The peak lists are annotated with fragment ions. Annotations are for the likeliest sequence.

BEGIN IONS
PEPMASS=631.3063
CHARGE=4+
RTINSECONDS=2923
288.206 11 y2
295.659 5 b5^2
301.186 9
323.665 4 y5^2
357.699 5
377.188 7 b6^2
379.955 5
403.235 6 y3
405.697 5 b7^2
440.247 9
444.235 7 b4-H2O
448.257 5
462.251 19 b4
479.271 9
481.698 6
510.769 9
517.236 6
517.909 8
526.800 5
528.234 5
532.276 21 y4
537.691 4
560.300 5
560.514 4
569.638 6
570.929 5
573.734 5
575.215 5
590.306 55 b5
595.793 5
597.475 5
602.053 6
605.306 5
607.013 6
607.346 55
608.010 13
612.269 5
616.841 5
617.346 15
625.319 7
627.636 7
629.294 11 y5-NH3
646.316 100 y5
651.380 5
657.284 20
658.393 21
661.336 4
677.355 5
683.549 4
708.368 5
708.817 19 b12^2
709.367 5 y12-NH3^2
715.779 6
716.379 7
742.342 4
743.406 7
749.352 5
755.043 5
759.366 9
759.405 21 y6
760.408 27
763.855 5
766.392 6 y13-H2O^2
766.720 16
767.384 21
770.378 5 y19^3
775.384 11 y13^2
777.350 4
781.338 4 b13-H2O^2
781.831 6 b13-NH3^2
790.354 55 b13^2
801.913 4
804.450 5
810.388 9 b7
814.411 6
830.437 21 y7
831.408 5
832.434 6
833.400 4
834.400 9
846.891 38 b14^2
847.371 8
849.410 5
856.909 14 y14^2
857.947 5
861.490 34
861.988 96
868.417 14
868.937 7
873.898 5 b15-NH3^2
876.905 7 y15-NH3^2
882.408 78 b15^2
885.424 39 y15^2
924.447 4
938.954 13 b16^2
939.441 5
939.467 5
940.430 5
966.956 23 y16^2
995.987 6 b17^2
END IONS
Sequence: RGFTQYGYDGRDYLALNEDLR
Chance of being right: 80%
Other possibilities: RGFTQYGYDGRDYIALNEDLR [20%]
The I/L forms fit the peaks equally well.

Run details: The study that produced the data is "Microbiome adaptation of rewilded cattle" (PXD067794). Biological source: Bos taurus. Recorded for this sample: material: feces; setting: rewilded free-ranging herd, forest and coastal foraging; extract: microbial cell protein, in-gel tryptic digest. Digest: trypsin. The instrument in this experiment was timsTOF Pro.